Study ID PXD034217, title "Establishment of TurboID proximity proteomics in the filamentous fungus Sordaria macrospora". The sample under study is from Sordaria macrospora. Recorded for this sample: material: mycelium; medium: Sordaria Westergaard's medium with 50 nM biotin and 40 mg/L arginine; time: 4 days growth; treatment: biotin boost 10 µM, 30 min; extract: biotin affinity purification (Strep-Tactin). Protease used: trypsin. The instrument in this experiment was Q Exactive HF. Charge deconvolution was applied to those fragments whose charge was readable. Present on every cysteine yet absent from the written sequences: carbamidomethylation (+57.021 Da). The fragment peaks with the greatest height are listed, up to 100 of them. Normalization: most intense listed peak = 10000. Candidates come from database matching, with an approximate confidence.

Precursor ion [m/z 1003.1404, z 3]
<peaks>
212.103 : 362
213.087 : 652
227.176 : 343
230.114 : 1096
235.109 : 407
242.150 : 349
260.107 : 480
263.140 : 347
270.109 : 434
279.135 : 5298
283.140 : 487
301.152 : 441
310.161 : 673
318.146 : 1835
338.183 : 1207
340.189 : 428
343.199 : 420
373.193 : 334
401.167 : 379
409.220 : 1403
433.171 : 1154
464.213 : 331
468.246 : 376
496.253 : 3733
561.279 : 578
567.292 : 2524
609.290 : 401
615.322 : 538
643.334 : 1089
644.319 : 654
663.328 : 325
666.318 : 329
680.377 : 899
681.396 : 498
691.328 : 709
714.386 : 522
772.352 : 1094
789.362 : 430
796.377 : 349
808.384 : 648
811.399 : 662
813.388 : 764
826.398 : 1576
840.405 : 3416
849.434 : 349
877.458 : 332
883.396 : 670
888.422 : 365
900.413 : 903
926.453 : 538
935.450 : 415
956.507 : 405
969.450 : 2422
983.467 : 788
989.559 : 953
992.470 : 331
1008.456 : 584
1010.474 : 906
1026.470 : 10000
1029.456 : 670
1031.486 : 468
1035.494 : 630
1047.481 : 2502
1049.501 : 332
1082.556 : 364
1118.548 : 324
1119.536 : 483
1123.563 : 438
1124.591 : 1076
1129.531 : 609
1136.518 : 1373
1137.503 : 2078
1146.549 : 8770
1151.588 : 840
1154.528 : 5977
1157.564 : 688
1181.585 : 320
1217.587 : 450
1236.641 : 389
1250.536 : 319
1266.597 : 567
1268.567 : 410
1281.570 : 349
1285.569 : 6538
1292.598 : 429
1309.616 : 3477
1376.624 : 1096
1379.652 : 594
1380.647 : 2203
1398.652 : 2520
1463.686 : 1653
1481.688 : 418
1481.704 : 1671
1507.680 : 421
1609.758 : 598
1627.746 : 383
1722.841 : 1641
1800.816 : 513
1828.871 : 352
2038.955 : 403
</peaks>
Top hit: YGPDPLEQFVYATQLMQGECLASAYR - 99%
Mass error: +3.4 ppm
Matched intensity: 69%
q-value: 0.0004
Source protein: Beta-mannosidase B (SMACR_01576, A0A8S8ZWR7)
Protein positions: 579-604
Order not shown by the fragments: Y1-P3, P5-E7, Y25-R26
Peaks accounted for: int(TQ-H2O) (212.103), int(PD) (213.087), int(TQ) (230.114), int(YA) (235.109), int(QL) (242.150), int(MQ) (260.107), int(VY) (263.140), int(GPD) (270.109), int(ATQ-H2O) (283.140), int(ATQ) (301.152), b3 (318.146), y2 (338.183), int(PLE) (340.189), int(TQL) (343.199), int(QLM) (373.193), y3 (409.220), b4 (433.171), int(YATQ) (464.213), int(PLEQ) (468.246), y4 (496.253), y5 (567.292), y6 (680.377), int(PLEQFV) (714.386), b7 (772.352), y7 (840.405), b8 (900.413), y8 (969.450), y9-H2O (1008.456), y9 (1026.470), b9 (1047.481), a10 (1118.548), b10-NH3 (1129.531), y10-H2O (1136.518), y10-NH3 (1137.503), b10 (1146.549), y10 (1154.528), y11 (1285.569), b11-NH3 (1292.598), b11 (1309.616), b12 (1380.647), y12 (1398.652), b13-H2O (1463.686), b13 (1481.688), b14 (1609.758), y14 (1627.746), b15 (1722.841), b18 (2038.955)